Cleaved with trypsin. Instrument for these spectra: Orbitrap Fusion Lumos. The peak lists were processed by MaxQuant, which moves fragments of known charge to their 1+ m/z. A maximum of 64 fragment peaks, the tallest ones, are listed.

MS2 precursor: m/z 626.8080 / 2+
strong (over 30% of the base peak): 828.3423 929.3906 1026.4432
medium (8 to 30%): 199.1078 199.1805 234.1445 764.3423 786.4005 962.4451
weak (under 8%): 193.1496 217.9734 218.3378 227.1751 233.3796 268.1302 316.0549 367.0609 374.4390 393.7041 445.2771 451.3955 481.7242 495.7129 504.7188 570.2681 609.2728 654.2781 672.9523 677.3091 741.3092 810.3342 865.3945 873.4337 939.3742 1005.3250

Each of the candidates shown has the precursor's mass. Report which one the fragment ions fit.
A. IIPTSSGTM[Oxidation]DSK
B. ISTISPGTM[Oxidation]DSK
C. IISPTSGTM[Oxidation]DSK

Candidate A. The number of matched b and y ions is 8 for A, 3 for B and 6 for C.

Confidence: confident
Peak labels: 1026.4432 -> y10, 828.3423 -> y8, 929.3906 -> y9, 199.1805 -> a2, 962.4451 -> y10-CH4SO, 764.3423 -> y8-CH4SO, 199.1078 -> int(PT), 234.1445 -> y2, 865.3945 -> y9-CH4SO, 741.3092 -> y7, 227.1751 -> b2, 654.2781 -> y6, 677.3091 -> y7-CH4SO, 570.2681 -> y11++, 810.3342 -> y8-H2O, 504.7188 -> y10-H2O++